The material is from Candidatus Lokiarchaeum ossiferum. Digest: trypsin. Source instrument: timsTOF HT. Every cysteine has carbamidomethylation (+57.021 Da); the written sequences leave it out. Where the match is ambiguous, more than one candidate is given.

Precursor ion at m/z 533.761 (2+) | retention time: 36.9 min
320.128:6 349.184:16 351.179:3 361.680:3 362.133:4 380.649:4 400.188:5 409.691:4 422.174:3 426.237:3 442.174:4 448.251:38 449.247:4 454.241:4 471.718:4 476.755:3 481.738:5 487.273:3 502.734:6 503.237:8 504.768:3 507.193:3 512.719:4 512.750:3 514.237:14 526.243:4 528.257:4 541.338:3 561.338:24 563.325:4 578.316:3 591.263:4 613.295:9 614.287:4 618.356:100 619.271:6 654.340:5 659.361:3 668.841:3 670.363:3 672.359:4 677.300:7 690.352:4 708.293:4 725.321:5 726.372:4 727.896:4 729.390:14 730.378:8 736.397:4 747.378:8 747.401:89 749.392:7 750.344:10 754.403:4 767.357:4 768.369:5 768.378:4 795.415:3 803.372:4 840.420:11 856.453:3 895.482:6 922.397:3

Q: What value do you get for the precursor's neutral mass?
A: Take the m/z, subtract 1.00728, multiply what remains by 2, and you get 1065.507 Da.

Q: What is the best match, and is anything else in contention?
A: DGFEGIVSSR
Confidence: very strong, 99%

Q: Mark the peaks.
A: 320.128 (b(3)) | 349.184 (y(3)) | 448.251 (y(4)) | 561.338 (y(5)) | 618.356 (y(6)) | 619.271 (b(6)) | 729.390 (y(7)-18) | 730.378 (y(7)-17) | 747.401 (y(7))

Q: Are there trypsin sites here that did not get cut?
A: Zero missed sites.